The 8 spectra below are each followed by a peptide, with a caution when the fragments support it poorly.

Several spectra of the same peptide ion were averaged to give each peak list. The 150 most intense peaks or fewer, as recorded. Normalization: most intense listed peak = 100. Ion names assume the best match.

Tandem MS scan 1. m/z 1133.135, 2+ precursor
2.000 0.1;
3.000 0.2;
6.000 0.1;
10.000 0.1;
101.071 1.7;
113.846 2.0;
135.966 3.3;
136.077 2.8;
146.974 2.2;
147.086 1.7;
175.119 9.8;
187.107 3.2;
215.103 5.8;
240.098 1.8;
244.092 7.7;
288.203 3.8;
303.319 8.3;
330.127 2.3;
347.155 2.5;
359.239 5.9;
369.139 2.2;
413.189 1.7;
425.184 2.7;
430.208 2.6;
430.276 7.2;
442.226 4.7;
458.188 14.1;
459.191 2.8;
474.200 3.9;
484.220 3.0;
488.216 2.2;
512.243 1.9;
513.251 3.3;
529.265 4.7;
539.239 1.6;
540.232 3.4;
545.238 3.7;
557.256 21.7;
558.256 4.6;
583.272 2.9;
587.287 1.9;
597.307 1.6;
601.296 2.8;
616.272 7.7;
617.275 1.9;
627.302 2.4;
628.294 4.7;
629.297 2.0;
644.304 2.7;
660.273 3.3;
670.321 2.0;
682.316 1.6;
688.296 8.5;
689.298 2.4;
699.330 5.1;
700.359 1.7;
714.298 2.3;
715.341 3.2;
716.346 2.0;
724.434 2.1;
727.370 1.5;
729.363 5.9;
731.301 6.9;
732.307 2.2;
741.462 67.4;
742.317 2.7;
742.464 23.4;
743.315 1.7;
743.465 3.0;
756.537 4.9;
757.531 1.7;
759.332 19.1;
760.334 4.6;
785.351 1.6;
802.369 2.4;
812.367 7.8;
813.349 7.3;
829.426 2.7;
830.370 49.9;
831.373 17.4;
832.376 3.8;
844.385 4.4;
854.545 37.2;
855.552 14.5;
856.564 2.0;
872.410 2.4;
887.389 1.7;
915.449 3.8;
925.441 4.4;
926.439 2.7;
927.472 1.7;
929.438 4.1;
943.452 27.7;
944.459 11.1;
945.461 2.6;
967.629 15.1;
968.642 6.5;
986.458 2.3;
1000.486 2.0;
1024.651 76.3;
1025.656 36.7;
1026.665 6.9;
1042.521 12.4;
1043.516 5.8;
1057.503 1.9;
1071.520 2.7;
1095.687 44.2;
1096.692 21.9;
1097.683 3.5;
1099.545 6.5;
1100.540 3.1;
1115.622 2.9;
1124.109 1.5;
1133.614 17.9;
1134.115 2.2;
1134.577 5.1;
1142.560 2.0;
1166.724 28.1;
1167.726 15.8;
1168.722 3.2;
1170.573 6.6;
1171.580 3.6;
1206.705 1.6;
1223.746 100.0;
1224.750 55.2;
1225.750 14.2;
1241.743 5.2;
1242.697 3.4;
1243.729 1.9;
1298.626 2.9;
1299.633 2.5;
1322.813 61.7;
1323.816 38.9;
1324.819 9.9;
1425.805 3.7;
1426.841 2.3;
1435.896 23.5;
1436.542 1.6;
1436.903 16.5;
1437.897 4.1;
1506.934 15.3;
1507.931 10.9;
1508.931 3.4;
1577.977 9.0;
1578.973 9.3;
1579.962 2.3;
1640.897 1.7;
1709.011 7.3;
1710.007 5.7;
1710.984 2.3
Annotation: [(175.12, "y1"), (288.20, "y2"), (359.24, "y3"), (430.28, "y4"), (741.46, "y7"), (854.55, "y8"), (967.63, "y9"), (1024.65, "y10"), (1095.69, "y11"), (1166.72, "y12"), (1223.75, "y13"), (1322.81, "y14"), (1435.90, "y15"), (1506.93, "y16"), (1577.98, "y17"), (1709.01, "y18"), (215.10, "b2"), (330.13, "b3"), (458.19, "b4"), (557.26, "b5"), (688.30, "b6"), (759.33, "b7"), (830.37, "b8"), (943.45, "b9"), (1042.52, "b10"), (1099.55, "b11"), (1170.57, "b12"), (724.43, "y7-17"), (540.23, "b5-17"), (812.37, "b8-18"), (813.35, "b8-17"), (925.44, "b9-18"), (187.11, "a2"), (529.27, "a5"), (802.37, "a8"), (915.45, "a9"), (244.09, "int(DQ)"), (430.21, "int(QVMA)"), (442.23, "int(VDQV)"), (474.20, "int(DQVM)"), (101.07, "immonium Q"), (459.19, "b4 isotope"), (558.26, "b5 isotope"), (689.30, "b6 isotope"), (742.46, "y7 isotope"), (743.47, "y7 2nd isotope"), (760.33, "b7 isotope"), (831.37, "b8 isotope"), (832.38, "b8 2nd isotope"), (855.55, "y8 isotope"), (856.56, "y8 2nd isotope"), (926.44, "b9-18 isotope"), (944.46, "b9 isotope"), (945.46, "b9 2nd isotope"), (968.64, "y9 isotope"), (1025.66, "y10 isotope"), (1026.67, "y10 2nd isotope"), (1043.52, "b10 isotope"), (1096.69, "y11 isotope"), (1097.68, "y11 2nd isotope"), (1100.54, "b11 isotope"), (1167.73, "y12 isotope"), (1168.72, "y12 2nd isotope"), (1171.58, "b12 isotope"), (1224.75, "y13 isotope"), (1225.75, "y13 2nd isotope"), (1323.82, "y14 isotope"), (1324.82, "y14 2nd isotope"), (1436.90, "y15 isotope"), (1437.90, "y15 2nd isotope"), (1507.93, "y16 isotope"), (1508.93, "y16 2nd isotope"), (1578.97, "y17 isotope"), (1579.96, "y17 2nd isotope"), (1710.01, "y18 isotope"), (1710.98, "y18 2nd isotope")]
Matches:
1. DVDQVMAAIVGAAGLLPTLAAIR: secure, 99%
PTMs: none
Monoisotopic mass: 2264.2562 Da

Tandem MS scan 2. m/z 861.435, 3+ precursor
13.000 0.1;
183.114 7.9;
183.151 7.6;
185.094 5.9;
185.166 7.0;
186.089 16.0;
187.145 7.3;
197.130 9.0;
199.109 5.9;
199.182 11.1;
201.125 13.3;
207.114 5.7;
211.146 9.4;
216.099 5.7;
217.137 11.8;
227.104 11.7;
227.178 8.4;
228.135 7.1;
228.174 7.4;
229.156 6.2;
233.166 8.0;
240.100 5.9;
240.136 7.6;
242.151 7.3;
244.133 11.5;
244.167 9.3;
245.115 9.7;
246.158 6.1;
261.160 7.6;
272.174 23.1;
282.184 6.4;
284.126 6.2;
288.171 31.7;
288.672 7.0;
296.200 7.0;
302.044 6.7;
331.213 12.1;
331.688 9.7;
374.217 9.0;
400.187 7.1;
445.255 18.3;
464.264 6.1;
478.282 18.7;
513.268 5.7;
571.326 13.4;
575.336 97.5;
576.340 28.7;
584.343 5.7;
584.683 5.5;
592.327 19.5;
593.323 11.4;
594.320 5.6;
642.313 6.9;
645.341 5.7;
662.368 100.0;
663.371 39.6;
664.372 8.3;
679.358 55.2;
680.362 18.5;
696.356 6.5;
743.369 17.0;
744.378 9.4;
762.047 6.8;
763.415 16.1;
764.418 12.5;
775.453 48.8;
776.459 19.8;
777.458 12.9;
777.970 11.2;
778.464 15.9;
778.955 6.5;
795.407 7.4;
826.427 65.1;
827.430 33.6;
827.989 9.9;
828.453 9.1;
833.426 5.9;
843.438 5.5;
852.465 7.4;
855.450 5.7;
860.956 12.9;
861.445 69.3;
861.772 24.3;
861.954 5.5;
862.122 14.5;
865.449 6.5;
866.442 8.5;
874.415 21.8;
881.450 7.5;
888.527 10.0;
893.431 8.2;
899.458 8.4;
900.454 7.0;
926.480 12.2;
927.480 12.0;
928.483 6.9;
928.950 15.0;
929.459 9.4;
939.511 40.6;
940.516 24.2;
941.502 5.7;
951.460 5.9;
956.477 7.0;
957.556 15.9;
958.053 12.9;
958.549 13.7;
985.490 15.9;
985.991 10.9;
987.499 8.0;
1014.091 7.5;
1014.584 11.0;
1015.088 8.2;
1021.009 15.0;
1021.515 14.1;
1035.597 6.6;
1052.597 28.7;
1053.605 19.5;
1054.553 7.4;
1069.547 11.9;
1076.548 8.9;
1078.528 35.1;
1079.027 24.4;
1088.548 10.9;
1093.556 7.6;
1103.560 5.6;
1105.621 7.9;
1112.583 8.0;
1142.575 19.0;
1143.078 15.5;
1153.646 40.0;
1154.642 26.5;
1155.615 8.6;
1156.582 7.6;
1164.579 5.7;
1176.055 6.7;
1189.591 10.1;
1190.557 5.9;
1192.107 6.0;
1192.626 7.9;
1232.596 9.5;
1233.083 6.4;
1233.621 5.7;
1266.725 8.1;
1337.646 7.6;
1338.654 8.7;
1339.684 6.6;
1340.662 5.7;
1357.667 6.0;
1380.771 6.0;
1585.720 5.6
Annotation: [(246.16, "y2"), (374.22, "y3"), (445.26, "y4"), (592.33, "y5"), (679.36, "y6"), (826.43, "y7"), (939.51, "y8"), (1052.60, "y9"), (1153.65, "y10"), (1266.73, "y11"), (1380.77, "y12"), (240.10, "b2-18"), (861.45, "p^3"), (593.32, "y5 isotope"), (594.32, "y5 2nd isotope"), (680.36, "y6 isotope"), (827.43, "y7 isotope"), (861.77, "p^3 isotope"), (940.52, "y8 isotope"), (1053.61, "y9 isotope"), (1154.64, "y10 isotope")]
Matches:
1. EQLEKEGIN(deam)C(cam)NLTLLFSFAQAR: favoured, 75%
2. EQLEKEGINC(cam)N(deam)LTLLFSFAQAR: outside chance, 20%
Too few site-determining ions to place the modification firmly.

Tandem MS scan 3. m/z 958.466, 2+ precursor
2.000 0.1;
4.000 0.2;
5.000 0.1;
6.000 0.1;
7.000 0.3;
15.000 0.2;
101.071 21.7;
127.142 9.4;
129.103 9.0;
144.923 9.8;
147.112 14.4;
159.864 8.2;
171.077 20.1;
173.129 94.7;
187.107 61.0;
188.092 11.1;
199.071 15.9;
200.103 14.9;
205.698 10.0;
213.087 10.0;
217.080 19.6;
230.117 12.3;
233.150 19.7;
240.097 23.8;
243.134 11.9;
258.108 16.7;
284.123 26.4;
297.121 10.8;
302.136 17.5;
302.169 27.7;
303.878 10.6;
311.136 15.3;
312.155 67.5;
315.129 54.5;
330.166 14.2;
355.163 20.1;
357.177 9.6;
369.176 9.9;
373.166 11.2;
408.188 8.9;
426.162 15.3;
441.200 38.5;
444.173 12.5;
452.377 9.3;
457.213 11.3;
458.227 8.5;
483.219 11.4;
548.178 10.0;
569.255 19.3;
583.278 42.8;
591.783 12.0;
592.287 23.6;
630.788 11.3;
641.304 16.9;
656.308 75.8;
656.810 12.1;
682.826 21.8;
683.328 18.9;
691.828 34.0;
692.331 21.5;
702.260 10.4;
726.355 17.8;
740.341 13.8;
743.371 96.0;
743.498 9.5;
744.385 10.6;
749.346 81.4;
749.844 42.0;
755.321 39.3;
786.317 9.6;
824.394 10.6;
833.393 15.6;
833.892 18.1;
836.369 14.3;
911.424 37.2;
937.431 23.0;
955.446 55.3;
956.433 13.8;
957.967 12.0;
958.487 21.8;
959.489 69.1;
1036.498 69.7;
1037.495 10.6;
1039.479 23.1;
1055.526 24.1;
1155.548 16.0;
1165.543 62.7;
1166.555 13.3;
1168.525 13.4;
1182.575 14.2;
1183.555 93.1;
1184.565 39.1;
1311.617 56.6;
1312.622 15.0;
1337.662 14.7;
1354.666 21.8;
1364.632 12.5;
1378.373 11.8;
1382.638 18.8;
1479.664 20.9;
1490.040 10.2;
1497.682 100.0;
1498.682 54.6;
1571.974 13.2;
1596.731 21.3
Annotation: [(233.15, "y2"), (217.08, "b2"), (330.17, "b3"), (743.37, "b6"), (955.45, "b8"), (1183.56, "b10"), (592.29, "b10^2"), (1311.62, "b11"), (656.31, "b11^2"), (1382.64, "b12"), (691.83, "b12^2"), (1497.68, "b13"), (749.35, "b13^2"), (1596.73, "b14"), (1155.55, "y11-18"), (199.07, "b2-18"), (312.16, "b3-18"), (441.20, "b4-18"), (569.26, "b5-18"), (726.36, "b6-17"), (937.43, "b8-18"), (1036.50, "b9-18"), (1165.54, "b10-18"), (583.28, "b10-18^2"), (1364.63, "b12-18"), (682.83, "b12-18^2"), (1479.66, "b13-18"), (740.34, "b13-18^2"), (833.39, "b15-18^2"), (833.89, "b15-17^2"), (302.17, "a3"), (1354.67, "a12"), (187.11, "int(VS)"), (200.10, "int(QA)"), (213.09, "int(PD)"), (230.12, "int(EQ-28)"), (240.10, "int(EQ-18)"), (243.13, "int(LE)"), (258.11, "int(EQ)"), (284.12, "int(DVS-18)"), (302.14, "int(DVS)"), (315.13, "int(QAD)"), (357.18, "int(VEQ)"), (373.17, "int(ADVS)"), (444.17, "int(EQAD)"), (458.23, "int(SLEQ)"), (101.07, "immonium Q"), (656.81, "b11^2 isotope"), (683.33, "b12-18^2 isotope"), (692.33, "b12^2 isotope"), (744.39, "b6 isotope"), (749.84, "b13^2 isotope"), (1037.50, "b9-18 isotope"), (1166.56, "b10-18 isotope"), (1184.57, "b10 isotope"), (1312.62, "b11 isotope"), (1498.68, "b13 isotope")]
Matches:
1. ESLEQRPDVEQADVSIT: secure, 99%
PTMs: none
Monoisotopic mass: 1914.9171 Da

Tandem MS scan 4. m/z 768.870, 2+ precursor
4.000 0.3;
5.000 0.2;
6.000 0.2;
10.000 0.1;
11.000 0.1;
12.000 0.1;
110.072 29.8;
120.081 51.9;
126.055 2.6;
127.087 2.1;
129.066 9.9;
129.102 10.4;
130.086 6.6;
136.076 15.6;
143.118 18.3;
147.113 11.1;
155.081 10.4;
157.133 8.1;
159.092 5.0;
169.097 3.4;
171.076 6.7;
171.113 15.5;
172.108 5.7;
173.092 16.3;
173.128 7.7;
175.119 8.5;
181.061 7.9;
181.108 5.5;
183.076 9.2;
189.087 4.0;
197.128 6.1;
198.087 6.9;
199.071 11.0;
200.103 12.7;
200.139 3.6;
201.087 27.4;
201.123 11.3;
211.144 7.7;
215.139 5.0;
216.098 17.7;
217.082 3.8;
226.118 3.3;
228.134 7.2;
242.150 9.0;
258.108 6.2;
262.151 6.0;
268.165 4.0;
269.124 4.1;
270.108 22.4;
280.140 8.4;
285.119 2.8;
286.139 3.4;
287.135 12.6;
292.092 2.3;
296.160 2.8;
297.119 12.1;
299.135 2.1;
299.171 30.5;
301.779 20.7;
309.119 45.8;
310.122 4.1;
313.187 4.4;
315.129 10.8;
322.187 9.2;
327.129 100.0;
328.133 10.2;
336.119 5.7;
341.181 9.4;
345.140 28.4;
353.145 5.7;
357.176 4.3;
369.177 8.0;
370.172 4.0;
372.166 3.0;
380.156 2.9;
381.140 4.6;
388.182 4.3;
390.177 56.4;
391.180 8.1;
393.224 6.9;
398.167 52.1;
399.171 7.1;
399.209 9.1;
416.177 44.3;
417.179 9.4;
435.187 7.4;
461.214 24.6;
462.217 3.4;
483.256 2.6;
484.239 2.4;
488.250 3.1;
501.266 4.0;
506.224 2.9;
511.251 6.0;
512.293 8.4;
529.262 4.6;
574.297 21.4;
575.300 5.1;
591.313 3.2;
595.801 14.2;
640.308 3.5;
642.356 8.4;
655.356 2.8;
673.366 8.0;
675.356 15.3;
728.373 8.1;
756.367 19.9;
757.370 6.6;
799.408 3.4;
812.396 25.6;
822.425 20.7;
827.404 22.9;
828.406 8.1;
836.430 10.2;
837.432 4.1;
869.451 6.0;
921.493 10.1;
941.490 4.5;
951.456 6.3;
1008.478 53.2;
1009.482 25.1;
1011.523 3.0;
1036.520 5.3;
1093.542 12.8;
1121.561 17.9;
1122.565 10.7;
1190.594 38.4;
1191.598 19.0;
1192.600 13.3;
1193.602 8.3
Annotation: [(390.18, "y3"), (461.21, "y4"), (574.30, "y5"), (673.37, "y6"), (836.43, "y7"), (951.46, "y8"), (1008.48, "y9"), (1121.56, "y10"), (217.08, "b2"), (345.14, "b3"), (416.18, "b4"), (529.26, "b5"), (372.17, "y3-18"), (199.07, "b2-18"), (327.13, "b3-18"), (398.17, "b4-18"), (511.25, "b5-18"), (189.09, "a2"), (388.18, "a4"), (501.27, "a5"), (242.15, "int(AIG)"), (269.12, "int(SQA-18)"), (280.14, "int(AHA)"), (286.14, "int(IGD)"), (287.14, "int(SQA)"), (313.19, "int(QAI)"), (322.19, "int(LAH)"), (336.12, "int(GDY)"), (357.18, "int(AIGD)"), (393.22, "int(LAHA)"), (435.19, "int(GDYV)"), (110.07, "immonium H"), (136.08, "immonium Y"), (328.13, "b3-18 isotope"), (391.18, "y3 isotope"), (399.17, "b4-18 isotope"), (417.18, "b4 isotope"), (462.22, "y4 isotope"), (575.30, "y5 isotope"), (837.43, "y7 isotope"), (1009.48, "y9 isotope"), (1122.57, "y10 isotope")]
Matches:
1. ESQAIGDYVLAHAY: secure, 99%
PTMs: none
Monoisotopic mass: 1535.7256 Da

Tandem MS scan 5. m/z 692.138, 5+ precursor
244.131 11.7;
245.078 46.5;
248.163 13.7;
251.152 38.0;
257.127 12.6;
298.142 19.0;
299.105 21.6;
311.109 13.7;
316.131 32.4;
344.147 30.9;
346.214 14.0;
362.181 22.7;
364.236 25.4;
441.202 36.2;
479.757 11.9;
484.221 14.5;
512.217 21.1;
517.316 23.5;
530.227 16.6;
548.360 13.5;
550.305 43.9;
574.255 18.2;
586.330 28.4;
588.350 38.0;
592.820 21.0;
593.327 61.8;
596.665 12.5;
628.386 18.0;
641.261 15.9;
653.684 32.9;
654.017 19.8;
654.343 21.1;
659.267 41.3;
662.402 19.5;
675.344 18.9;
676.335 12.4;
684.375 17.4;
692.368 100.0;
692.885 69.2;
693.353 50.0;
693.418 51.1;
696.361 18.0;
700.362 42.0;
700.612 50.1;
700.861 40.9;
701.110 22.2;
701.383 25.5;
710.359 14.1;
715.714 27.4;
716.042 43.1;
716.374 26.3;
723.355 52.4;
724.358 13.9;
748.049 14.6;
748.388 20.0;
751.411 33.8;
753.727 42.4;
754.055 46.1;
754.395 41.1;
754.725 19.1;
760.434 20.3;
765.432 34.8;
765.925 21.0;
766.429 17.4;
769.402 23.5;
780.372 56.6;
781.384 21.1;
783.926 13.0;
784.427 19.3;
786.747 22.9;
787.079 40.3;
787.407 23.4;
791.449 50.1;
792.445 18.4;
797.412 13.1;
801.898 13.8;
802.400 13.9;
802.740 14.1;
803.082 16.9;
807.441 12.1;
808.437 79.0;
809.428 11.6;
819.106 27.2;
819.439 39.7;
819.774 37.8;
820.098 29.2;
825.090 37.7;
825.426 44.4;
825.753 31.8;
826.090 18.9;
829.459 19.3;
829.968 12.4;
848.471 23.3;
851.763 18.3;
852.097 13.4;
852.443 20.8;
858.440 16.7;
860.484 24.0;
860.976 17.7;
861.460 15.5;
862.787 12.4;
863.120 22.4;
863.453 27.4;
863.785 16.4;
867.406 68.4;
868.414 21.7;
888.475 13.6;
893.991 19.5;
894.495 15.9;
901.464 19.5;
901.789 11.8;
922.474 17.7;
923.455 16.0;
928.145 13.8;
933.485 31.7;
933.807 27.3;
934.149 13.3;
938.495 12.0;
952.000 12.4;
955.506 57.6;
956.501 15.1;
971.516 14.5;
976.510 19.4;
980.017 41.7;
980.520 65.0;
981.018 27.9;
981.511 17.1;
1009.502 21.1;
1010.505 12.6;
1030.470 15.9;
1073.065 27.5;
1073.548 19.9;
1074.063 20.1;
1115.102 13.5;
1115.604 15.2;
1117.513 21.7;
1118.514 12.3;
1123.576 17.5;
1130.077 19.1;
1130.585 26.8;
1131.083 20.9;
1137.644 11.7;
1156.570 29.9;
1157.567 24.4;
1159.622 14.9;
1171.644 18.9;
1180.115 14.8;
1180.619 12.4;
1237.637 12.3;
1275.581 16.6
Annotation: [(628.39, "y6"), (765.43, "y7"), (1159.62, "y10"), (829.46, "y14^2"), (893.99, "y15^2"), (980.02, "y17^2"), (653.68, "y17^3"), (1073.07, "y18^2"), (715.71, "y18^3"), (1130.08, "y19^2"), (753.73, "y19^3"), (786.75, "y20^3"), (825.09, "y21^3"), (862.79, "y22^3"), (933.49, "y24^3"), (976.51, "y25^3"), (245.08, "b2"), (344.15, "b3"), (530.23, "b4"), (659.27, "b5"), (971.52, "y17-17^2"), (512.22, "b4-18"), (641.26, "b5-18"), (298.14, "int(PEA)"), (441.20, "int(PDLD)"), (654.02, "y17^3 isotope"), (654.34, "y17^3 2nd isotope"), (716.04, "y18^3 isotope"), (716.37, "y18^3 2nd isotope"), (754.06, "y19^3 isotope"), (754.40, "y19^3 2nd isotope"), (754.73, "y19^3 3rd isotope"), (766.43, "y7 isotope"), (787.08, "y20^3 isotope"), (787.41, "y20^3 2nd isotope"), (825.43, "y21^3 isotope"), (825.75, "y21^3 2nd isotope"), (826.09, "y21^3 3rd isotope"), (829.97, "y14^2 isotope"), (863.12, "y22^3 isotope"), (863.45, "y22^3 2nd isotope"), (863.79, "y22^3 3rd isotope"), (894.50, "y15^2 isotope"), (933.81, "y24^3 isotope"), (934.15, "y24^3 2nd isotope"), (980.52, "y17^2 isotope"), (981.02, "y17^2 2nd isotope"), (981.51, "y17^2 3rd isotope"), (1130.59, "y19^2 isotope"), (1131.08, "y19^2 2nd isotope")]
Matches:
1. EDVWEPDLDVNWGDEKAWLTHRHPEALAK: secure, 98%
PTMs: none
Monoisotopic mass: 3455.6535 Da

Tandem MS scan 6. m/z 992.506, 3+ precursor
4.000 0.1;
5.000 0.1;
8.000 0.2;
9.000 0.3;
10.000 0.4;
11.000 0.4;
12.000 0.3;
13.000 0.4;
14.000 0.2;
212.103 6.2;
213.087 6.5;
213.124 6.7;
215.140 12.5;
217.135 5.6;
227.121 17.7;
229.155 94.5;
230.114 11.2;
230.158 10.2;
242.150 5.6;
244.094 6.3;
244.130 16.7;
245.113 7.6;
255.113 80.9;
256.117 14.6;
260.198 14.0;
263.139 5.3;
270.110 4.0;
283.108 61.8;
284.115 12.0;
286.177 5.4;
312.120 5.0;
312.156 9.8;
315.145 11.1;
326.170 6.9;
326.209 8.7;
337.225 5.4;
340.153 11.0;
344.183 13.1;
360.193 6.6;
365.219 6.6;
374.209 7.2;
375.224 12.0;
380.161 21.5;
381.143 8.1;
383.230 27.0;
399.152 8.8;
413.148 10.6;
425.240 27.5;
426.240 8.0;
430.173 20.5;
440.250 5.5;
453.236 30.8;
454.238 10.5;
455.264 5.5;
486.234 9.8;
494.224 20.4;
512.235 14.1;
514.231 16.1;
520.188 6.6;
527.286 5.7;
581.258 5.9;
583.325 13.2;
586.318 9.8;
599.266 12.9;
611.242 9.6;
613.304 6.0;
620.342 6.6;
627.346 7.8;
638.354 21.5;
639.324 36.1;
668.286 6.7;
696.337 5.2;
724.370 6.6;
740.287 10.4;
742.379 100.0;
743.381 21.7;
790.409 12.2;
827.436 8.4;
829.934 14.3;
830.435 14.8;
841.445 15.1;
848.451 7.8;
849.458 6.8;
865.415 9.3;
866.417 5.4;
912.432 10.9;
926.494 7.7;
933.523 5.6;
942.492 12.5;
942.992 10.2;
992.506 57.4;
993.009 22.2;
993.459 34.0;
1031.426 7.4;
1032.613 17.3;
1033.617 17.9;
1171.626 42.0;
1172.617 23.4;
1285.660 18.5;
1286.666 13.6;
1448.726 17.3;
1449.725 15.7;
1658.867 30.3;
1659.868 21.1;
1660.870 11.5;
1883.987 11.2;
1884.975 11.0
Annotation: [(260.20, "y2"), (375.22, "y3"), (1171.63, "y10"), (586.32, "y10^2"), (1285.66, "y11"), (1448.73, "y12"), (1658.87, "y14"), (829.93, "y14^2"), (1883.99, "y16"), (942.49, "y16^2"), (340.15, "b3"), (453.24, "b4"), (639.32, "b5"), (827.44, "y7-17"), (312.16, "a3"), (425.24, "a4"), (992.51, "p^3"), (326.17, "int(DPL)"), (374.21, "int(PIY)"), (430.17, "int(WQD)"), (454.24, "int(QDPL)"), (426.24, "a4 isotope"), (830.44, "y14^2 isotope"), (942.99, "y16^2 isotope"), (1172.62, "y10 isotope"), (1286.67, "y11 isotope"), (1449.73, "y12 isotope"), (1659.87, "y14 isotope"), (1660.87, "y14 2nd isotope"), (1884.98, "y16 isotope")]
Matches:
1. E(pyro)DLIWQDPLPQPIYNPTEQDIIDLK: probable, 90%
PTMs: cyclisation to pyroglutamate on E1
Monoisotopic mass: 2974.4964 Da

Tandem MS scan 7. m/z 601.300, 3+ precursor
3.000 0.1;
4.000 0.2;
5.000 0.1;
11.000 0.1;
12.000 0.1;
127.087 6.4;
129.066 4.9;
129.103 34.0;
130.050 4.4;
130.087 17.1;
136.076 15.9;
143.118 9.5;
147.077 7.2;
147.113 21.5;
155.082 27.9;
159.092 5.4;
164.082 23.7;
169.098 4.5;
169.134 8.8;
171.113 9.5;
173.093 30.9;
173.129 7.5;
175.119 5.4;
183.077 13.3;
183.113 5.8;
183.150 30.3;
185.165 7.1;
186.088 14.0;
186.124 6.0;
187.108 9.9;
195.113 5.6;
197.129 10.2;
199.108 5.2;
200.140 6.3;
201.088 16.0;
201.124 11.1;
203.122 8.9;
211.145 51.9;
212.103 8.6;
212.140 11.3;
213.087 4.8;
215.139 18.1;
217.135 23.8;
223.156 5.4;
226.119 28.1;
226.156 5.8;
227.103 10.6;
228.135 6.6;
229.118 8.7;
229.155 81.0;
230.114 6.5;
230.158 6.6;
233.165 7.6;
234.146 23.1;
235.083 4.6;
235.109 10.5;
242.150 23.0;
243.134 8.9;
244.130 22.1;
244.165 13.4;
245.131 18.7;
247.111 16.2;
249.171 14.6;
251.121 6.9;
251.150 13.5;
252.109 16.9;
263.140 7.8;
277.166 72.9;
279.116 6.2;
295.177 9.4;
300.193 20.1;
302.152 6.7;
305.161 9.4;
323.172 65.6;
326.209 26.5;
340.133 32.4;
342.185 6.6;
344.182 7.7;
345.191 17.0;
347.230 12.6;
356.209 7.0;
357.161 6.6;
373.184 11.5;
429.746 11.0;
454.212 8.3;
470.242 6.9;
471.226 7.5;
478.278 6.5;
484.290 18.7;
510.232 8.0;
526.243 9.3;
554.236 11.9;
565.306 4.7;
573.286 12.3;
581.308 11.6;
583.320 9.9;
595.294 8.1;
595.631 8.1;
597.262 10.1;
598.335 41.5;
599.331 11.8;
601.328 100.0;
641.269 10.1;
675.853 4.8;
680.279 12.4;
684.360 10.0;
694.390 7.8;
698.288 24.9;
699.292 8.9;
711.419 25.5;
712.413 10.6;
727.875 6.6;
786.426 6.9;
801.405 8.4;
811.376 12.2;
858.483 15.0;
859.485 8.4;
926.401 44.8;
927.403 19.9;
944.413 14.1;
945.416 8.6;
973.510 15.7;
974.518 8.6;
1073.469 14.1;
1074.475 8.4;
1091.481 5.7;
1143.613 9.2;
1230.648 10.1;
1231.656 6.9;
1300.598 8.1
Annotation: [(147.11, "y1"), (234.15, "y2"), (347.23, "y3"), (484.29, "y4"), (598.34, "y5"), (711.42, "y6"), (356.21, "y6^2"), (858.48, "y7"), (429.75, "y7^2"), (973.51, "y8"), (1143.61, "y10"), (1230.65, "y11"), (684.36, "y12^2"), (727.88, "y13^2"), (801.41, "y14^2"), (201.09, "b2"), (944.41, "b9"), (1091.48, "b10"), (129.10, "y1-18"), (130.09, "y1-17"), (581.31, "y5-17"), (694.39, "y6-17"), (675.85, "y12-17^2"), (183.08, "b2-18"), (554.24, "b5-18"), (641.27, "b6-18"), (698.29, "b7-18"), (811.38, "b8-18"), (926.40, "b9-18"), (1073.47, "b10-18"), (1300.60, "b12-18"), (173.09, "a2"), (595.29, "p-18^3"), (478.28, "int(LNHL)"), (595.63, "p-18^3 isotope"), (599.33, "y5 isotope"), (699.29, "b7-18 isotope"), (712.41, "y6 isotope"), (859.49, "y7 isotope"), (927.40, "b9-18 isotope"), (945.42, "b9 isotope"), (974.52, "y8 isotope"), (1074.48, "b10-18 isotope"), (1231.66, "y11 isotope")]
Matches:
1. EAFSHSGLDFLNHLSK: secure, 99%
PTMs: none
Monoisotopic mass: 1800.8795 Da

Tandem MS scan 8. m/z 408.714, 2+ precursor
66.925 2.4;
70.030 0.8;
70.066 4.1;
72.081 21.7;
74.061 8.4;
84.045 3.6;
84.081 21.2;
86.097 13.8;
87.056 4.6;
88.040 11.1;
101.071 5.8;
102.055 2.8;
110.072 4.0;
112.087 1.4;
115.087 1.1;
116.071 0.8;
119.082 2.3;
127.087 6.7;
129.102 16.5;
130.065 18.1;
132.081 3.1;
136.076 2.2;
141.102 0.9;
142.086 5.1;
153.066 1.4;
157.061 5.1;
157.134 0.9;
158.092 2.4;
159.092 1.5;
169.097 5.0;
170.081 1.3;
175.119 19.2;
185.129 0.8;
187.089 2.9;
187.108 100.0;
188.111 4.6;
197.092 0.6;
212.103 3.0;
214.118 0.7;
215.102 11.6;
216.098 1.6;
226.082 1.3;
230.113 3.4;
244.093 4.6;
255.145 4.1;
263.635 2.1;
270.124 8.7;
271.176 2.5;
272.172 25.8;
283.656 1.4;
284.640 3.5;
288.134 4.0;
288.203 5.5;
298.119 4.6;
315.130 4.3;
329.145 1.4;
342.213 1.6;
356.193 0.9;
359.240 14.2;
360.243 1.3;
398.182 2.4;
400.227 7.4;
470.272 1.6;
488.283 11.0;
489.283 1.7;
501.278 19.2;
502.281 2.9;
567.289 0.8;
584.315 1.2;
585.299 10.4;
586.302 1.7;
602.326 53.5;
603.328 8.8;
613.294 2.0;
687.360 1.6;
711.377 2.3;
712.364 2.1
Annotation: [(175.12, "y1"), (288.20, "y2"), (359.24, "y3"), (488.28, "y4"), (602.33, "y5"), (215.10, "b2"), (329.15, "b3"), (158.09, "y1-17"), (271.18, "y2-17"), (342.21, "y3-17"), (470.27, "y4-18"), (584.32, "y5-18"), (585.30, "y5-17"), (197.09, "b2-18"), (88.04, "a1"), (187.11, "a2"), (157.13, "int(AI-28)"), (185.13, "int(AI)"), (214.12, "int(VN)"), (216.10, "int(NE-28)"), (226.08, "int(NE-18)"), (244.09, "int(NE)"), (315.13, "int(NEA)"), (72.08, "immonium V"), (84.05, "immonium E-18"), (86.10, "immonium L/I"), (87.06, "immonium N"), (102.06, "immonium E"), (112.09, "immonium R-17"), (188.11, "a2 isotope"), (360.24, "y3 isotope"), (489.28, "y4 isotope"), (586.30, "y5-17 isotope"), (603.33, "y5 isotope")]
Matches:
1. DVNEAIR: secure, 99%
PTMs: none
Monoisotopic mass: 815.4137 Da

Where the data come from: Sample from Escherichia coli. These are HCD spectra.